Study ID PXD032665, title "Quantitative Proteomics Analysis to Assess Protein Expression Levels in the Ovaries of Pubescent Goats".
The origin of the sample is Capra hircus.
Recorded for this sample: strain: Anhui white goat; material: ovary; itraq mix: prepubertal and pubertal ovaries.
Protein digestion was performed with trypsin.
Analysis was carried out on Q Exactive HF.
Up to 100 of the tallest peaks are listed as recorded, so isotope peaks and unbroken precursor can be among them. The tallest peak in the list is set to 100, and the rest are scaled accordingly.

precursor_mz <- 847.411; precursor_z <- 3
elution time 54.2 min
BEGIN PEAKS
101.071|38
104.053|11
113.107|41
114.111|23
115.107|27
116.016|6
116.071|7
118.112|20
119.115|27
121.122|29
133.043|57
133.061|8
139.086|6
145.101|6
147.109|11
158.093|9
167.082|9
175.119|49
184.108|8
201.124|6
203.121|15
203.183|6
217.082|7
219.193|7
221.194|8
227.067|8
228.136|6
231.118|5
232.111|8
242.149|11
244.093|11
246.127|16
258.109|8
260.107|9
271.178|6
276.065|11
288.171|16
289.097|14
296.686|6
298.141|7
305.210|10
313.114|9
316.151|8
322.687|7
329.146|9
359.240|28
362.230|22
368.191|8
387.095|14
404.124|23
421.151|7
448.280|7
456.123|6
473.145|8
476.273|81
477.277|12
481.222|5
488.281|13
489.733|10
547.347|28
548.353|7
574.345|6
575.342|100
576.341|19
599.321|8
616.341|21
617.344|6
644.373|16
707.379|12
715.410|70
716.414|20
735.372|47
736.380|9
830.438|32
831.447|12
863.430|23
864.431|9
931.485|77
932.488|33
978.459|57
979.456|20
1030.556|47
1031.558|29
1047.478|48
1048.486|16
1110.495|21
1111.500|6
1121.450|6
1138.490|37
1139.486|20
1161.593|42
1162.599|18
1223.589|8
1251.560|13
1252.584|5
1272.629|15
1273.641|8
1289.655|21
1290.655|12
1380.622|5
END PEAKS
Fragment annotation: 575.342: b3+ | 476.273: b2+ | 931.485: y8+ | 715.410: y6+ | 978.459: b6+ | 133.043: imm(C(cam)) | 175.119: y1+ | 1030.556: y9+ | 735.372: b4+ | 1161.593: y10+ | 113.107: tag reporter | 101.071: imm(Q) | 1138.490: b7+ | 932.488: y8+ M+1 | 830.438: y7+ | 1031.558: y9+ M+1 | 121.122: tag reporter | 547.347: a3+ | 359.240: y3+ | 119.115: tag reporter | 115.107: tag reporter | 863.430: b5+ | 114.111: tag reporter | 404.124: int(C[Carbamidomethyl]QD) | 362.230: b1+ | 1110.495: a7+ | 616.341: y5+ | 1289.655: y11+ | 979.456: b6+ M+1 | 118.112: tag reporter | 716.414: y6+ M+1 | 1139.486: b7+ M+1 | 576.341: b3+ M+1 | 1162.599: y10+ M+1 | 1272.629: y11-NH3+ | 203.121: int(MV-CO) | 289.097: int(C[Carbamidomethyl]Q) | 488.281: y4+ | 1251.560: b8+ | 477.277: b2+ M+1 | 707.379: a4+ | 1290.655: y11+ M+1 | 831.447: y7+ M+1 | 244.093: int(QD) | 242.149: int(IQ) | 276.065: int(DC[Carbamidomethyl]) | 104.053: imm(M) | 305.210: tag ion | 864.431: b5+ M+1 | 158.093: y1-NH3+ | 260.107: int(VC[Carbamidomethyl]) | 329.146: int(QEA) | 736.380: b4+ M+1 | 316.151: int(VTD) | 1273.641: y11-NH3+ M+1 | 258.109: int(QE) | 599.321: y5-NH3+ | 232.111: int(VC[Carbamidomethyl]-CO) | 448.280: a2+ | 217.082: int(TD) | 298.141: int(VTD-H2O) | 548.353: a3+ M+1 | 1111.500: a7+ M+1 | 1121.450: b7-NH3+ | 271.178: y2-NH3+ | 228.136: int(VQ) | 617.344: y5+ M+1 | 201.124: int(VT) | 231.118: int(MV)
First choice: [iTRAQ8plex]-GNVC[Carbamidomethyl]QDC[Carbamidomethyl]IQMVTDVQEALR
Conf.: 0.99
Close rivals: none
Chemical formula: C96[13C]7H174N31[15N]O36S3 | Monoisotopic mass: 2539.2136 Da | Bond coverage: 17 of 18 | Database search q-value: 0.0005 | Observed mass: 2539.211 Da | Order not shown by the fragments: A17-L18